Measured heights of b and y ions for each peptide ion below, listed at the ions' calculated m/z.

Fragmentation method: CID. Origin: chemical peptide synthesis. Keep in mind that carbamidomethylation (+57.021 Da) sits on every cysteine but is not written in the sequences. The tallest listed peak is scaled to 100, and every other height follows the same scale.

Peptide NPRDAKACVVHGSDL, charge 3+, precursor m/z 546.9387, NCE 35
212.10, 2 (b2)
242.12, 6 (b4^2)
247.13, 10 (y2)
314.16, 1 (y6^2)
334.16, 6 (y3)
341.69, 5 (b6^2)
363.69, 1 (y7^2)
368.20, 11 (b3)
377.20, 14 (b7^2)
391.18, 6 (y4)
443.71, 8 (y8^2)
457.22, 7 (b8^2)
479.23, 7 (y9^2)
483.23, 74 (b4)
506.75, 8 (b9^2)
528.24, 29 (y5)
554.27, 8 (b5)
556.29, 6 (b10^2)
578.79, 49 (y11^2)
624.82, 100 (b11^2)
627.31, 12 (y6)
636.31, 2 (y12^2)
653.33, 18 (b12^2)
682.36, 23 (b6)
696.84, 26 (b13^2)
714.36, 2 (y13^2)
726.38, 10 (y7)
753.40, 10 (b7)
754.36, 58 (b14^2)
762.88, 2 (y14^2)
886.41, 10 (y8)
913.43, 1 (b8)
957.45, 12 (y9)
1012.50, 1 (b9)
1085.54, 1 (y10)
1111.57, 1 (b10)
1156.58, 1 (y11)
1271.60, 1 (y12)

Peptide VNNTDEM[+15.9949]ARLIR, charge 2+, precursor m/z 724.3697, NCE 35
214.12, 2 (b2)
288.20, 4 (y2)
328.16, 3 (b3)
388.23, 11 (y6^2)
401.29, 17 (y3)
429.21, 6 (b4)
452.76, 100 (y7^2)
510.27, 8 (y8^2)
524.23, 5 (b9^2)
544.24, 20 (b5)
557.39, 4 (y4)
560.79, 7 (y9^2)
580.77, 3 (b10^2)
617.81, 19 (y10^2)
628.43, 14 (y5)
637.31, 6 (b11^2)
673.28, 5 (b6)
674.84, 22 (y11^2)
775.46, 11 (y6)
820.31, 2 (b7)
891.35, 1 (b8)
904.50, 23 (y7)
1019.53, 1 (y8)
1047.45, 7 (b9)
1120.58, 1 (y9)
1160.54, 6 (b10)
1234.62, 1 (y10)
1273.62, 40 (b11)

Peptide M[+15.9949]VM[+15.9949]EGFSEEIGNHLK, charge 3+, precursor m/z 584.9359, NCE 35
199.13, 1 (y3^2)
247.11, 6 (b2)
256.15, 1 (y4^2)
260.20, 2 (y2)
284.66, 2 (y5^2)
341.21, 5 (y6^2)
394.15, 4 (b3)
397.26, 6 (y3)
405.73, 2 (y7^2)
470.25, 1 (y8^2)
511.30, 3 (y4)
513.76, 8 (y9^2)
523.19, 2 (b4)
568.32, 31 (y5)
580.21, 1 (b5)
615.81, 11 (y11^2)
680.33, 19 (y12^2)
681.40, 15 (y6)
727.28, 8 (b6)
747.31, 5 (b13^2)
753.85, 100 (y13^2)
803.38, 12 (y14^2)
803.85, 12 (b14^2)
810.45, 6 (y7)
814.31, 2 (b7)
939.49, 2 (y8)
943.35, 3 (b8)
1026.52, 2 (y9)
1072.40, 7 (b9)
1173.59, 1 (y10)
1185.48, 1 (b10)
1230.61, 1 (y11)
1242.50, 1 (b11)
1356.54, 1 (b12)
1359.65, 1 (y12)

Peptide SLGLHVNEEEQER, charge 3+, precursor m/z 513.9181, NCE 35
175.12, 1 (y1)
201.12, 6 (b2)
216.61, 1 (y3^2)
254.65, 1 (b5^2)
258.14, 1 (b3)
281.14, 1 (y4^2)
304.16, 1 (y2)
304.18, 1 (b6^2)
345.66, 1 (y5^2)
361.20, 1 (b7^2)
371.23, 1 (b4)
410.18, 1 (y6^2)
425.72, 1 (b8^2)
432.22, 4 (y3)
467.20, 1 (y7^2)
490.25, 5 (b9^2)
508.29, 3 (b5)
554.77, 2 (b10^2)
561.26, 6 (y4)
585.26, 1 (y9^2)
607.36, 1 (b6)
618.80, 1 (b11^2)
641.80, 2 (y10^2)
670.32, 100 (y11^2)
683.32, 1 (b12^2)
690.31, 2 (y5)
721.40, 1 (b7)
726.86, 1 (y12^2)
819.35, 1 (y6)
850.44, 1 (b8)
933.39, 1 (y7)
979.48, 1 (b9)
1032.46, 1 (y8)
1108.53, 1 (b10)
1169.52, 1 (y9)

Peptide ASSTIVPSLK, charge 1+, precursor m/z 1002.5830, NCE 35
347.16, 3 (b4)
347.23, 3 (y3)
444.28, 100 (y4)
460.24, 3 (b5)
543.35, 17 (y5)
559.31, 3 (b6)
656.36, 4 (b7)
656.43, 4 (y6)
743.39, 2 (b8)
757.48, 6 (y7)
844.51, 4 (y8)
856.48, 13 (b9)
931.55, 1 (y9)

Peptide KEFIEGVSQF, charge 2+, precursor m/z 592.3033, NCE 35
166.09, 1 (y1)
258.14, 2 (b2)
294.14, 5 (y2)
324.17, 1 (b5^2)
352.68, 1 (b6^2)
381.18, 50 (y3)
402.22, 4 (b7^2)
405.21, 5 (b3)
445.73, 5 (b8^2)
480.25, 2 (y4)
509.76, 14 (b9^2)
518.30, 24 (b4)
537.27, 16 (y5)
647.34, 22 (b5)
666.31, 19 (y6)
704.36, 4 (b6)
779.39, 4 (y7)
803.43, 100 (b7)
890.46, 9 (b8)
926.46, 2 (y8)
1018.52, 18 (b9)
1055.50, 1 (y9)

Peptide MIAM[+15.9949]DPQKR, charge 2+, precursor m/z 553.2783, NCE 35
175.12, 7 (y1)
245.13, 14 (b2)
264.67, 2 (y4^2)
303.21, 4 (y2)
316.17, 11 (b3)
322.18, 2 (y5^2)
395.70, 9 (y6^2)
431.22, 99 (y7^2)
431.27, 99 (y3)
463.20, 10 (b4)
466.22, 5 (b8^2)
487.76, 26 (y8^2)
528.33, 100 (y4)
578.23, 34 (b5)
643.35, 20 (y5)
790.39, 14 (y6)
803.34, 3 (b7)
861.42, 52 (y7)
931.44, 8 (b8)
974.51, 2 (y8)

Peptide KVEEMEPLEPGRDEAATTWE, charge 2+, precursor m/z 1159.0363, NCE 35
334.14, 1 (y2)
357.21, 1 (b3)
435.19, 1 (y3)
486.26, 2 (b4)
536.24, 2 (y4)
568.25, 1 (y10^2)
591.79, 1 (b10^2)
607.27, 1 (y5)
617.30, 4 (b5)
620.30, 1 (b11^2)
678.31, 1 (y6)
698.35, 2 (b12^2)
746.34, 24 (b6)
786.37, 1 (y14^2)
807.35, 3 (y7)
820.39, 2 (b14^2)
843.39, 3 (b7)
850.89, 1 (y15^2)
855.90, 1 (b15^2)
891.42, 9 (b16^2)
916.41, 2 (y16^2)
922.38, 1 (y8)
941.95, 12 (b17^2)
956.48, 11 (b8)
992.47, 29 (b18^2)
1045.45, 1 (y18^2)
1078.48, 3 (y9)
1085.51, 100 (b19^2)
1085.52, 100 (b9)
1094.99, 7 (y19^2)
1135.50, 3 (y10)
1182.57, 1 (b10)
1232.55, 85 (y11)
1239.59, 1 (b11)
1361.60, 10 (y12)
1395.69, 3 (b12)
1474.68, 2 (y13)
1510.72, 13 (b13)
1571.73, 58 (y14)
1639.76, 7 (b14)
1700.78, 8 (y15)
1710.80, 6 (b15)
1781.84, 6 (b16)
1831.82, 4 (y16)
1882.89, 1 (b17)
1960.86, 2 (y17)
1983.93, 1 (b18)

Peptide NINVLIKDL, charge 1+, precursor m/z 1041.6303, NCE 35
342.18, 9 (b3)
375.22, 8 (y3)
441.25, 28 (b4)
488.31, 13 (y4)
554.33, 55 (b5)
601.39, 15 (y5)
667.41, 76 (b6)
700.46, 7 (y6)
795.51, 4 (b7)
814.50, 13 (y7)
910.54, 100 (b8)
927.59, 3 (y8)

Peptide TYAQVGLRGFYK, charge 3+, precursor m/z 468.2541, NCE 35
147.11, 1 (y1)
229.13, 1 (y3^2)
265.12, 100 (b2)
310.18, 1 (y2)
335.69, 1 (y5^2)
336.16, 11 (b3)
392.23, 2 (y6^2)
420.74, 22 (y7^2)
445.25, 3 (b8^2)
457.24, 4 (y3)
464.21, 1 (b4)
470.27, 1 (y8^2)
514.27, 2 (y4)
534.30, 46 (y9^2)
547.29, 1 (b10^2)
563.28, 3 (b5)
620.30, 1 (b6)
628.82, 2 (b11^2)
651.35, 84 (y11^2)
670.37, 1 (y5)
733.39, 1 (b7)
840.47, 1 (y7)
889.49, 1 (b8)
939.54, 1 (y8)
946.51, 1 (b9)
1093.58, 1 (b10)

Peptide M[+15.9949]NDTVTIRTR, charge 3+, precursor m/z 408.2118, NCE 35
175.12, 2 (y1)
262.09, 7 (b2)
273.18, 7 (y4^2)
276.17, 1 (y2)
323.70, 52 (y5^2)
373.24, 37 (y6^2)
377.11, 6 (b3)
423.76, 84 (y7^2)
432.27, 3 (y3)
478.16, 2 (b4)
481.27, 100 (y8^2)
538.30, 34 (y9^2)
577.23, 1 (b5)
646.40, 1 (y5)
678.28, 1 (b6)
745.47, 1 (y6)
791.36, 1 (b7)
846.52, 1 (y7)

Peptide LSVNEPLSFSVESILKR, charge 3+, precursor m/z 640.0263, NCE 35
201.12, 3 (b2)
265.19, 1 (y4^2)
300.19, 1 (b3)
303.21, 1 (y2)
308.71, 1 (y5^2)
373.23, 1 (y6^2)
414.23, 2 (b4)
416.30, 1 (y3)
422.77, 1 (y7^2)
466.28, 1 (y8^2)
529.38, 1 (y4)
539.82, 1 (y9^2)
543.28, 4 (b5)
583.33, 1 (y10^2)
616.41, 1 (y5)
688.40, 85 (y12^2)
745.46, 2 (y6)
752.92, 28 (y13^2)
753.41, 28 (b7)
809.94, 100 (y14^2)
840.45, 1 (b8)
844.53, 1 (y7)
859.48, 81 (y15^2)
872.48, 1 (b16^2)
902.99, 37 (y16^2)
931.56, 1 (y8)
987.51, 1 (b9)
1074.55, 1 (b10)
1078.63, 1 (y9)
1165.66, 1 (y10)
1173.61, 1 (b11)
1302.66, 1 (b12)
1375.79, 1 (y12)
1502.77, 1 (b14)

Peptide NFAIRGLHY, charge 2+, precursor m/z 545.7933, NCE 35
182.08, 3 (y1)
245.13, 3 (y4^2)
262.12, 10 (b2)
319.14, 15 (y2)
323.18, 1 (y5^2)
330.18, 1 (b6^2)
333.16, 11 (b3)
379.72, 1 (y6^2)
386.73, 1 (b7^2)
415.24, 10 (y7^2)
455.26, 100 (b8^2)
488.77, 17 (y8^2)
489.25, 17 (y4)
602.34, 6 (b5)
645.35, 9 (y5)
659.36, 2 (b6)
758.43, 14 (y6)
772.45, 37 (b7)
829.47, 29 (y7)
909.51, 6 (b8)
976.54, 1 (y8)